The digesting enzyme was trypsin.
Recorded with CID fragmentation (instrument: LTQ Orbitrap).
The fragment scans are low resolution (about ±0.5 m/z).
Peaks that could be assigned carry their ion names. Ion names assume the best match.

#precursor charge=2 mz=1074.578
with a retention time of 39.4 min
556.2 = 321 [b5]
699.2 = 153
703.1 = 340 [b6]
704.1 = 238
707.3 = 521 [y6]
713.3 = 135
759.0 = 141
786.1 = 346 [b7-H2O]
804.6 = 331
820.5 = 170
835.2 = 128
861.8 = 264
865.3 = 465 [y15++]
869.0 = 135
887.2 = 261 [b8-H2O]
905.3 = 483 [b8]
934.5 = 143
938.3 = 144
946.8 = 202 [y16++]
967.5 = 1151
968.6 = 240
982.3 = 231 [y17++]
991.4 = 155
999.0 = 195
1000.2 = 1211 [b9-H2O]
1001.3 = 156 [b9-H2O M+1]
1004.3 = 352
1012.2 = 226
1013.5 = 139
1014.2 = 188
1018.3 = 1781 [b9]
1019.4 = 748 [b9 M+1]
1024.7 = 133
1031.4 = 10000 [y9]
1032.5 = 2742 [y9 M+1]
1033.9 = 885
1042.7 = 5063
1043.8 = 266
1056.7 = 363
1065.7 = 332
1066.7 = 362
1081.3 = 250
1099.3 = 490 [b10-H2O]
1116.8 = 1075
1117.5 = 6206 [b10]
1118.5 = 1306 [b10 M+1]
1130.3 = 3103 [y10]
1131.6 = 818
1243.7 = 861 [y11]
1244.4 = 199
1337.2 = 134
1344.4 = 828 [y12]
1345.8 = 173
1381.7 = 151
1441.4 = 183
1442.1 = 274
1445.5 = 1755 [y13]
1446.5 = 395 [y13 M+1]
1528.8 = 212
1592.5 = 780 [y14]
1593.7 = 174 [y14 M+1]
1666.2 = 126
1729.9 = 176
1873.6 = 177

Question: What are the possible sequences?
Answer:
1. IAAYHFTTLVPNLGM[+15.9949]VQTR	0.99

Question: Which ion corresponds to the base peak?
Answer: The peak at m/z 1031.4 is assigned to y9, which represents the last 9 residues (PNLGMVQTR), charge 1+.

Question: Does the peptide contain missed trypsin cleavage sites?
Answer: It has none.